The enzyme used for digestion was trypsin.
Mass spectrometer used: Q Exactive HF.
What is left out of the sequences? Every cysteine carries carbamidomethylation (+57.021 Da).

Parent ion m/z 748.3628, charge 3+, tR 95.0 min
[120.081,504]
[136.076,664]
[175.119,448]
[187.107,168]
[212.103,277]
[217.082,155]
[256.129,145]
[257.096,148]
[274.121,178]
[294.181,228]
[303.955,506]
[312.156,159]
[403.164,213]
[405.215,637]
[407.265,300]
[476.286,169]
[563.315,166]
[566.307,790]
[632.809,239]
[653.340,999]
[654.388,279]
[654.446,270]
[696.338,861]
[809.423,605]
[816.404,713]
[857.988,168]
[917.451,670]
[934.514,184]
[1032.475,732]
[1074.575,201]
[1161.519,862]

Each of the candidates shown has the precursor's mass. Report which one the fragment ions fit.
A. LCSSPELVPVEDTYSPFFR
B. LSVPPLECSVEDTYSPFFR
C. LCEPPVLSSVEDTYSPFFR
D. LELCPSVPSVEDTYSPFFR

C: LCEPPVLSSVEDTYSPFFR.

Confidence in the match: very high
Fragment assignments: imm(F) 120.08, imm(Y) 136.08, y1 175.12, internal-SV 187.11, internal-DT 217.08, b2 274.12, internal-PPV 294.18, b3 403.16, internal-PPVL 407.27, y4 566.31, y5 653.34, b6 696.34, b7 809.42, y6 816.40, y7 917.45, y8 1032.48, y9 1161.52